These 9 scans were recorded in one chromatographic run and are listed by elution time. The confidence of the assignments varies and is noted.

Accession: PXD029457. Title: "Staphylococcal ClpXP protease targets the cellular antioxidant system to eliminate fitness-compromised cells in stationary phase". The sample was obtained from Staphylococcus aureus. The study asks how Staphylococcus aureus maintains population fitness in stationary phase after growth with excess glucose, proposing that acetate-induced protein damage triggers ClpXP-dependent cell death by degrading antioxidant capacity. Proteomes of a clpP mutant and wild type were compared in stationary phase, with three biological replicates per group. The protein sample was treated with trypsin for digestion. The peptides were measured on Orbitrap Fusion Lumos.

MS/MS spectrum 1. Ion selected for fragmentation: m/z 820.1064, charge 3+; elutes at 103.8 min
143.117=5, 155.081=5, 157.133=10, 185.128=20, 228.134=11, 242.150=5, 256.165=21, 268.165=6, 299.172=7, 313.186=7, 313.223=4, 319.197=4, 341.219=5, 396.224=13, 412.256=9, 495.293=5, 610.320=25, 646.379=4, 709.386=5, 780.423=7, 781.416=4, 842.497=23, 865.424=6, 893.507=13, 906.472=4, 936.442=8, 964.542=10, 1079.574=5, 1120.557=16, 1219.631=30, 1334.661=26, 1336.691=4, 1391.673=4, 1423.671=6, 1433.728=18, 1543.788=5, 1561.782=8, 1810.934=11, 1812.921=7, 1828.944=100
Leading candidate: [Carbamidomethyl]-AIAVGIPGIQVDGMDALAVYQATK
Reliability: doubtful
Next best: AIAVGIPGIQVD[Carbamidomethyl]GMDALAVYQATK (doubtful); AIAVGIPGIQVDGM[Carbamidomethyl]DALAVYQATK (doubtful)
The fragments leave the site open.
Peak annotations for the leading candidate: 319.197: y(3); 610.320: y(5); 709.386: y(6); 780.423: y(7); 893.507: y(8); 964.542: y(9); 1079.574: y(10); 242.150: b(2); 313.186: b(3); 412.256: b(4)

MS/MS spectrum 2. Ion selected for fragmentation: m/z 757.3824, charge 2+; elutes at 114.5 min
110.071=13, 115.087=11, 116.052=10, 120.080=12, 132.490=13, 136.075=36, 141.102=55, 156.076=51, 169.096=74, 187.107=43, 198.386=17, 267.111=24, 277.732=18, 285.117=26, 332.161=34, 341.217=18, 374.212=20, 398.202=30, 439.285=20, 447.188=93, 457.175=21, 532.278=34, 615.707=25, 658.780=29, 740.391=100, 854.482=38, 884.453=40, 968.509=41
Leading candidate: DVPAYDLGATLIEH
Reliability: fairly confident
Chemical formula: C68H104N16O23; Calculated monoisotopic mass: 1512.7460 Da
Peak annotations: 156.076: y(1); 285.117: y(2); 398.202: y(3); 740.391: y(7); 968.509: y(9); 267.111: y(2)-H2O; 187.107: a(2); 332.161: int PAY; 447.188: int PAYD; 110.071: immonium H; 136.075: immonium Y

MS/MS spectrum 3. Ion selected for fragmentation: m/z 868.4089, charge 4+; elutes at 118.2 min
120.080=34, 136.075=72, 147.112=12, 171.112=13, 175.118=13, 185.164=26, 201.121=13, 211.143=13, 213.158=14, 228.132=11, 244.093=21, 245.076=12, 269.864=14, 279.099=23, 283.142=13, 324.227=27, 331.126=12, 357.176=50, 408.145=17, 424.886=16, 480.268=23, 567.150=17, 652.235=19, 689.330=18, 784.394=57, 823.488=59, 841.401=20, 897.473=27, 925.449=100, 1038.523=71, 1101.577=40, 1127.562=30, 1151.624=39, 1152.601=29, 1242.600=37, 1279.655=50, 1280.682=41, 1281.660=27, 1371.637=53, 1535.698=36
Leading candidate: LPIIGTEVYDESNEIDFYEDTEINGSHIEK isolated at M+1
Reliability: tentative
Next best: LPIIGTEVYDESN[Deamidated]EIDFYEDTEINGSHIEK (doubtful)
The 1 Da shift has two readings: isotope or deamidation.
Peak annotations for the leading candidate: 147.112: y(1); 784.394: y(7); 897.473: y(8); 1127.562: y(10); 1242.600: y(11); 1371.637: y(12); 211.143: b(2); 324.227: b(3); 823.488: b(8); 1101.577: b(10); 331.126: int ESN; 357.176: int NEI; 120.080: immonium F; 136.075: immonium Y

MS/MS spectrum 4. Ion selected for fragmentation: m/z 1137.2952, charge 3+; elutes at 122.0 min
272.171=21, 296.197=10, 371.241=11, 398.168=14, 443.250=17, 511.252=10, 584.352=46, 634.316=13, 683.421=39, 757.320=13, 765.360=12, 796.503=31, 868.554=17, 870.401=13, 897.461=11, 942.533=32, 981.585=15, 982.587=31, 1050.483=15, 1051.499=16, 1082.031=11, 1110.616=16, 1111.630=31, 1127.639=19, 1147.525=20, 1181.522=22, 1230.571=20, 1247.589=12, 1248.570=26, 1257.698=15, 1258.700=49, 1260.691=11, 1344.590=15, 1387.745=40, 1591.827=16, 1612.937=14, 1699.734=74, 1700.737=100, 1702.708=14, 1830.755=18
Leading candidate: GLLPGN[Deamidated]GAITSVVSVSTGVSPQFIGKPEPIIM[Oxidation]VK
Reliability: tentative
Peak annotations: 942.533: y(8); 1127.639: y(10); 1612.937: y(14); 1110.616: y(10)-NH3; 1387.745: b(29)-NH3++

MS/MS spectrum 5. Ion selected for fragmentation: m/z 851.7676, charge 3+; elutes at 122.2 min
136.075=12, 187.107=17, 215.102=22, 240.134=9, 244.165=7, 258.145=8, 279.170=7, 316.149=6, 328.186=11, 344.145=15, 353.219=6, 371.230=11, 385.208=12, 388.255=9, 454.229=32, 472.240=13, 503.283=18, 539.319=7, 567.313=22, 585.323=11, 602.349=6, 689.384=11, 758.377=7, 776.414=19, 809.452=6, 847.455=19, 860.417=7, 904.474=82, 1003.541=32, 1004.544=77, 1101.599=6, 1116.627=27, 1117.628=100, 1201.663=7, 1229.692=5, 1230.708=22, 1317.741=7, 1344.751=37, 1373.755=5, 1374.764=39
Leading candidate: N[Deamidated]DIILESM[Oxidation]EFPEPVIHLSVEPK
Reliability: tentative
Peak annotations: 244.165: y(2); 187.107: y(3)++; 809.452: y(7); 1344.751: y(12); 344.145: b(3); 328.186: y(6)-NH3++; 1229.692: y(11)-H2O; 316.149: a(3)

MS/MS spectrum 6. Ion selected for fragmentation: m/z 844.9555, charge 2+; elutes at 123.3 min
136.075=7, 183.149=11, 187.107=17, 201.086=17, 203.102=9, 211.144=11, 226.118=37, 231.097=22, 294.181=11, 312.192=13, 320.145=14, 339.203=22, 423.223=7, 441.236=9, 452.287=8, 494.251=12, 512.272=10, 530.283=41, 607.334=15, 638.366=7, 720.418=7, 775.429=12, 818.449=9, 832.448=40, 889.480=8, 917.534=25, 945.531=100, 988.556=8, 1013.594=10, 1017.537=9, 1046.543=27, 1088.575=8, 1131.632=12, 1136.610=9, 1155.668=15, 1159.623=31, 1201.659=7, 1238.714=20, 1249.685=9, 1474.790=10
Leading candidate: DVPQIIWHGLPLTEA
Reliability: confident
Chemical formula: C79H121N19O22; Calculated monoisotopic mass: 1687.8934 Da
Peak annotations: 320.145: y(3); 530.283: y(5); 512.272: y(9)++; 1136.610: y(10); 1249.685: y(11); 1474.790: y(13); 1046.543: b(9); 1159.623: b(10); 201.086: y(2)-H2O; 187.107: a(2); 1131.632: a(10); 294.181: int PLT-H2O; 312.192: int PLT; 339.203: int PQI; 441.236: int PLTE; 452.287: int PQII; 494.251: int IWHG; 638.366: int PQIIW; 775.429: int PQIIWH

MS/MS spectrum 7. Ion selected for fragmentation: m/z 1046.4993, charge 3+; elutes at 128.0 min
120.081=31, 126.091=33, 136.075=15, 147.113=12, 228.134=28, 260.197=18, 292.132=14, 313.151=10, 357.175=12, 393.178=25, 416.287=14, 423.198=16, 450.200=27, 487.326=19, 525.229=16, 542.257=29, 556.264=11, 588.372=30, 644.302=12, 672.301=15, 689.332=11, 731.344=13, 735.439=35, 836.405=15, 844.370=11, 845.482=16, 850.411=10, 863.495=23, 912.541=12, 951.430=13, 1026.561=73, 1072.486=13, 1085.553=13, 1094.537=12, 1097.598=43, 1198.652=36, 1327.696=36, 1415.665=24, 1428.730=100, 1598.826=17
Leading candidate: GK[Acetyl]ENAFFDPNTEM[Oxidation]GLTETAYQFTAGVLK
Reliability: fairly confident
Chemical formula: C140H209N33O47S; Calculated monoisotopic mass: 3136.4699 Da
Peak annotations: 147.113: y(1); 260.197: y(2); 416.287: y(4); 487.326: y(5); 588.372: y(6); 735.439: y(7); 863.495: y(8); 1026.561: y(9); 1097.598: y(10); 1198.652: y(11); 1327.696: y(12); 1428.730: y(13); 1598.826: y(15); 228.134: b(2); 357.175: b(3); 542.257: b(5); 689.332: b(6); 836.405: b(7); 951.430: b(8); 845.482: y(8)-H2O; 525.229: b(5)-NH3; 672.301: b(6)-NH3; 292.132: int YQ; 313.151: int PNT; 120.081: immonium F; 126.091: immonium K(ac)-NH3; 136.075: immonium Y

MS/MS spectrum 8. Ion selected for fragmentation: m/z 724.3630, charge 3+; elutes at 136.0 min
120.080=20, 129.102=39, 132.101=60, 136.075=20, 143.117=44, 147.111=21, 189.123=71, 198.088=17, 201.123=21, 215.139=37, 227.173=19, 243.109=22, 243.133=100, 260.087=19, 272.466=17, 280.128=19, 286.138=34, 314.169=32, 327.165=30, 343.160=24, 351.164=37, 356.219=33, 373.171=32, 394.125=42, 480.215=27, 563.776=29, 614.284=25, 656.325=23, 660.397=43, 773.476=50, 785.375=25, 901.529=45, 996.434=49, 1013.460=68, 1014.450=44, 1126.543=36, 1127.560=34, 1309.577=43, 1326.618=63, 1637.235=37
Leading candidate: IENQEGIDNIAEILEVSDGL
Reliability: fairly confident
Chemical formula: C92H151N23O37; Calculated monoisotopic mass: 2170.0641 Da
Peak annotations: 132.101: y(1); 189.123: y(2); 243.133: b(2); 614.284: b(5); 1013.460: b(9); 1126.543: b(10); 1326.618: b(12); 286.138: y(3)-H2O; 373.171: y(4)-H2O; 996.434: b(9)-NH3; 1309.577: b(12)-NH3; 215.139: a(2); 243.109: int NQ; 260.087: int SDG; 314.169: int IAE; 343.160: int IDN; 356.219: int EIL

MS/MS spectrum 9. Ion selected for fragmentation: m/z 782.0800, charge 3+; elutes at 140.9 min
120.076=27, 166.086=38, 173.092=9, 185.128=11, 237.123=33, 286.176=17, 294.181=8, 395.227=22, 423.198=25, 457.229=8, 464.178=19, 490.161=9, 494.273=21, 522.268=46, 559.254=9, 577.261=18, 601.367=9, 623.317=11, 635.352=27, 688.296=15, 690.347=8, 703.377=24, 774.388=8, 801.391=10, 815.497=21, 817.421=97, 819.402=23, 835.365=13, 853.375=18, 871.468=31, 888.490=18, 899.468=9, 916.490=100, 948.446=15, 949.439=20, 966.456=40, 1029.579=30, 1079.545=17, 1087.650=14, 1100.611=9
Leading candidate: ISFNDIEFLPPVTPPNNVIAF
Reliability: fairly confident
Chemical formula: C112H166N24O31; Calculated monoisotopic mass: 2343.2151 Da
Peak annotations: 166.086: y(1); 237.123: y(2); 871.468: y(8); 577.261: b(5); 690.347: b(6); 966.456: b(8); 1079.545: b(9); 559.254: b(5)-H2O; 948.446: b(8)-H2O; 949.439: b(8)-NH3; 294.181: int PPV; 395.227: int PPVT; 423.198: int PPNN; 464.178: int SFND; 522.268: int PPNNV; 635.352: int PPNNVI